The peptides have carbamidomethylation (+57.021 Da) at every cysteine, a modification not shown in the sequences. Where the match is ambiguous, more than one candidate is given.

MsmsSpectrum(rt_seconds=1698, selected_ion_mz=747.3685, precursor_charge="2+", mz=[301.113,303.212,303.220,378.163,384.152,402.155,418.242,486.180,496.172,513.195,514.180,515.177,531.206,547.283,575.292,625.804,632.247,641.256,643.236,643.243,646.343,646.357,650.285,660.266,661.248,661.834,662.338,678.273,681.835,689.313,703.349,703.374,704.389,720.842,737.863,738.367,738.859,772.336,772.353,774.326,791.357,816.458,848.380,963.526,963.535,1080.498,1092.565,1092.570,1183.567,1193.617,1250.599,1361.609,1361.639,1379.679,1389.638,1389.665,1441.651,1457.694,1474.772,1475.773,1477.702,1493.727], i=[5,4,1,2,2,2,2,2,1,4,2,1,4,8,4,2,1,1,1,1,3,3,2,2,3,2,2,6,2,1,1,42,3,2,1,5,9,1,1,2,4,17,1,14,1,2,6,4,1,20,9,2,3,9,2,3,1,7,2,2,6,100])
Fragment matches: {"y2": 303.212, "y3": 418.242, "y4": 547.283, "y5": 646.357, "y6": 703.374, "y7": 816.458, "y8": 963.526, "y9": 1092.570, "y10": 1193.617, "y11^2": 661.834, "y12": 1379.679, "b3": 301.113, "b5": 531.206, "b6": 678.273, "b7": 791.357, "b8": 848.380, "y12-NH3^2": 681.835, "b4-H2O": 384.152, "b5-H2O": 513.195, "b5-NH3": 514.180, "b6-H2O": 660.266, "b6-NH3": 661.248, "b7-NH3": 774.326, "precursor-H2O^2": 738.367, "precursor-NH3^2": 738.859, "precursor": 1493.727, "internal TEF": 378.163, "y11^2 isotope": 662.338}
Match: NGETEFIGVEDKR 0.99
Calculated mass: 1492.7158 Da | Mass error: +4.5 ppm | Matched intensity: 77% | Backbone bonds with an ion: 11 of 12 | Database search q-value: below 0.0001 | Protein's organism: Chryseobacterium nematophagum

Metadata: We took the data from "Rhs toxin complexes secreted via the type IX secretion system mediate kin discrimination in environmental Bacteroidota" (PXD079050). The biological source of the sample is Chryseobacterium nematophagum. Recorded for this sample: material: culture supernatant (secreted proteins); genotype: wild type; time: overnight culture; extract: TCA precipitation. Enzyme used for proteolysis: trypsin. Acquired on timsTOF HT.